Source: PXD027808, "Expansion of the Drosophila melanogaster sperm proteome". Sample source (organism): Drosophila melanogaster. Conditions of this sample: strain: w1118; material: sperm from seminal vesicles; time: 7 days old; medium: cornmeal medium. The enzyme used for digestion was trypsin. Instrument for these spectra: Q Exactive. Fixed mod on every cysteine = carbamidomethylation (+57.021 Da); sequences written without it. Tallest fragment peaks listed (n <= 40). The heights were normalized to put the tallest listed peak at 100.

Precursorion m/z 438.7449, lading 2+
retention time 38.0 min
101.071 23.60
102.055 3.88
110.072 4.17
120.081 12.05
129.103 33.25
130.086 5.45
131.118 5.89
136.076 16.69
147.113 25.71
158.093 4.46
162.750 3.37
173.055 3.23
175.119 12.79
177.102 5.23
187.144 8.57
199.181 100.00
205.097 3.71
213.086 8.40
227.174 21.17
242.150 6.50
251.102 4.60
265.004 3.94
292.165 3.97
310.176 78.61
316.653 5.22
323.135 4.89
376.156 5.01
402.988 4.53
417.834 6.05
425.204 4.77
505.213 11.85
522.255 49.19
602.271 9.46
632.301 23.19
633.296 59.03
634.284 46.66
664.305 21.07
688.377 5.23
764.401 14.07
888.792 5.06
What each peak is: 147.113 (y1) | 310.176 (y2) | 425.204 (y3) | 522.255 (y4) | 227.174 (b2) | 129.103 (y1-H2O) | 130.086 (y1-NH3) | 292.165 (y2-H2O) | 632.301 (y5-H2O) | 316.653 (y5-H2O++) | 199.181 (a2) | 213.086 (internal PD) | 242.150 (internal IQ) | 101.071 (imm Q) | 136.076 (imm Y)
Interpretation: IIQPDYK
Probability correct: 99%
Mods: none
Molecular formula: C41H65N9O12
Error: -0.0 ppm
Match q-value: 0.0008
Protein: Dynein heavy chain at 16F (Dhc16F, Q9VWZ3)
Position in protein: 3697-3703
Taxon: Drosophila melanogaster
Measured neutral mass: 875.475 Da
Order taken from the database: none